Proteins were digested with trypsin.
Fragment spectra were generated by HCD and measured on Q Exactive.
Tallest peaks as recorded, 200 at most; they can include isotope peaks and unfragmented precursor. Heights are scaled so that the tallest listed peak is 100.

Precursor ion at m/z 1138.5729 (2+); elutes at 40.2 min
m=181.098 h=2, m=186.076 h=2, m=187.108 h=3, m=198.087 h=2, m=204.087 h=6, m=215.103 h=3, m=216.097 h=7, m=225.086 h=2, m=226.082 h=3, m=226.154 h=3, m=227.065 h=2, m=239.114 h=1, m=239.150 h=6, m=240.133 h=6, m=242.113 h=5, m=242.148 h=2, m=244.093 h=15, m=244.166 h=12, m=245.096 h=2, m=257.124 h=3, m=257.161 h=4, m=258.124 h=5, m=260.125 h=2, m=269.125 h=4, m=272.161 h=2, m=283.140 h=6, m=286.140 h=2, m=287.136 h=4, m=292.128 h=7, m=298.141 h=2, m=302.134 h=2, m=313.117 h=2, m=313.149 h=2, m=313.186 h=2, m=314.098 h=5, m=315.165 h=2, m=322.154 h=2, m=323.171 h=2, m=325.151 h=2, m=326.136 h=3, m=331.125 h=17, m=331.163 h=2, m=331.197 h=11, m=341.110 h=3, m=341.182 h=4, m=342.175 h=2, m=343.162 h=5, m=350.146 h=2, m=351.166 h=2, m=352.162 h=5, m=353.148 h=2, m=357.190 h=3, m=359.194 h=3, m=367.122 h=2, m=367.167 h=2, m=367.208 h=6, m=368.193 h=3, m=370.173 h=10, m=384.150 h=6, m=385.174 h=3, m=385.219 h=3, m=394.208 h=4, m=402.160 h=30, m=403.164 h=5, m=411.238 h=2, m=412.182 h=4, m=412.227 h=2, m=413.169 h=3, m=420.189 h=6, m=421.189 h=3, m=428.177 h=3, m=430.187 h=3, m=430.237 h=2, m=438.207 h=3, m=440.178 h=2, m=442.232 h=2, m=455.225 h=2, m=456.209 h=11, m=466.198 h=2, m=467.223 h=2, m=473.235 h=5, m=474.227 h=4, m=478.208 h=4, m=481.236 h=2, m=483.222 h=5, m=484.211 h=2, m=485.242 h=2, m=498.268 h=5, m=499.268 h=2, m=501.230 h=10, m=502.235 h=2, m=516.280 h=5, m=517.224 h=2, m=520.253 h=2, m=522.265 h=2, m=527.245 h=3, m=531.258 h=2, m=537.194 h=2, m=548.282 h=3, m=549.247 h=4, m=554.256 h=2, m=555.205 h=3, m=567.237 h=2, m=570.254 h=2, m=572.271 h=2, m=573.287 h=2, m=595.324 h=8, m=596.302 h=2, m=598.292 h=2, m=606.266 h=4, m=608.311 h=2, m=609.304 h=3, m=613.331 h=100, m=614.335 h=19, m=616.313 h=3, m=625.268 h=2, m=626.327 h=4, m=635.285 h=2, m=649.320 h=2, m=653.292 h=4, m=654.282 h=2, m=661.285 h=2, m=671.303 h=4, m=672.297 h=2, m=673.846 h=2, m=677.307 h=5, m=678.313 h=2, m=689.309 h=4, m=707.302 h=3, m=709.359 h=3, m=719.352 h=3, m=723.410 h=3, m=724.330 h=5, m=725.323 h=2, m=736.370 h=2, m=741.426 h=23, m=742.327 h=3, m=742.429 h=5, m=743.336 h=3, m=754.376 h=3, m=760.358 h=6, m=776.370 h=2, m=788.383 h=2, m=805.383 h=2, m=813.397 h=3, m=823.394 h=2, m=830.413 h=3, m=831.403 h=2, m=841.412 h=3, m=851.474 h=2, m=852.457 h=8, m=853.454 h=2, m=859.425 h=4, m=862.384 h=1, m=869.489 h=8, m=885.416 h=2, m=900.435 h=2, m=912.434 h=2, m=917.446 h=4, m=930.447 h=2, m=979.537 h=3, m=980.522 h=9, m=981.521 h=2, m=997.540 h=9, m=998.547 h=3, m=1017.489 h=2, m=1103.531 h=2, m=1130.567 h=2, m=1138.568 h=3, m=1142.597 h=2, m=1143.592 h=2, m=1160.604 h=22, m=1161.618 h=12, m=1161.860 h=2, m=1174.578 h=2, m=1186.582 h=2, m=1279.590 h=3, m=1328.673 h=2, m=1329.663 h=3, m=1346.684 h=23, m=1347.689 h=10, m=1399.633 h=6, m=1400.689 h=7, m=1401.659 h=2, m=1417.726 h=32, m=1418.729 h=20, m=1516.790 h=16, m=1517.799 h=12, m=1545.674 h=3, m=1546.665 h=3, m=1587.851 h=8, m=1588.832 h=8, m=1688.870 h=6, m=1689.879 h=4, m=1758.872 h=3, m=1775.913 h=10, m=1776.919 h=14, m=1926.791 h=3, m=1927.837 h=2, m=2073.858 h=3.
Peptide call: ASQDVSTAVAWYQQKPGQSPK [high, 99%]
Modified residues: none; Formula: C100H154N28O33; Precursor mass error: +3.5 ppm; Bond coverage: 16 of 20; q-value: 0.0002; Neutral mass: 2275.131 Da; Residues the ladder does not order: A1-Q3, G17-Q18, P20-K21
Peaks accounted for:
m/z 187.108: int VS
m/z 198.087: int SQ-H2O
m/z 215.103: int DV
m/z 216.097: int SQ
m/z 226.154: y2-H2O
m/z 242.113: int STA-H2O
m/z 242.148: int AVA
m/z 244.093: int QD
m/z 244.166: y2
m/z 245.096: int QD 13C
m/z 257.124: int QQ
m/z 257.161: int QK
m/z 258.124: int AW
m/z 260.125: int STA
m/z 269.125: b3-H2O
m/z 272.161: int TAV
m/z 283.140: int PGQ
m/z 287.136: b3
m/z 292.128: int YQ
m/z 302.134: int DVS
m/z 313.117: int SQD-H2O
m/z 313.149: int QSP
m/z 313.186: y3-H2O
m/z 331.125: int SQD
m/z 331.197: y3
m/z 343.162: int QDV
m/z 357.190: int VAW
m/z 359.194: int VSTA
m/z 370.173: int PGQS
m/z 384.150: b4-H2O
m/z 385.219: int QQK
m/z 402.160: b4
m/z 403.164: b4 13C
m/z 411.238: int QKPG
m/z 420.189: int YQQ
m/z 421.189: int AWY
m/z 442.232: y4-NH3
m/z 467.223: int PGQSP
m/z 473.235: a5
m/z 478.208: int WYQ
m/z 483.222: b5-H2O
m/z 484.211: b5-NH3
m/z 498.268: y5-H2O
m/z 499.268: y5-H2O 13C
m/z 501.230: b5
m/z 502.235: b5 13C
m/z 516.280: y5
m/z 520.253: int VAWY
m/z 548.282: int YQQK
m/z 549.247: int AWYQ
m/z 570.254: b6-H2O
m/z 595.324: y6-H2O
m/z 596.302: y6-NH3
m/z 606.266: int WYQQ
m/z 613.331: y6
m/z 614.335: y6 13C
m/z 671.303: b7-H2O
m/z 673.846: y11++
m/z 689.309: b7
m/z 709.359: y12++
m/z 723.410: y7-H2O
m/z 741.426: y7
m/z 742.327: b8-H2O
m/z 742.429: y7 13C
m/z 743.336: b8-H2O 13C
m/z 760.358: b8
m/z 823.394: b15-H2O++
m/z 841.412: b9-H2O
m/z 851.474: y8-H2O
m/z 852.457: y8-NH3
m/z 853.454: y8-NH3 13C
m/z 859.425: b9
m/z 869.489: y8
m/z 900.435: b17-H2O++
m/z 912.434: b10-H2O
m/z 930.447: b10
m/z 979.537: y9-H2O
m/z 980.522: y9-NH3
m/z 981.521: y9-NH3 13C
m/z 997.540: y9
m/z 998.547: y9 13C
m/z 1138.568: prec++
m/z 1142.597: y10-H2O
m/z 1143.592: y10-H2O 13C
m/z 1160.604: y10
m/z 1279.590: b12
m/z 1328.673: y11-H2O
m/z 1329.663: y11-NH3
m/z 1346.684: y11
m/z 1347.689: y11 13C
m/z 1400.689: y12-NH3
m/z 1417.726: y12
m/z 1418.729: y12 13C
m/z 1516.790: y13
m/z 1517.799: y13 13C
m/z 1587.851: y14
m/z 1688.870: y15
m/z 1689.879: y15 13C
m/z 1758.872: y16-NH3
m/z 1775.913: y16
m/z 1776.919: y16 13C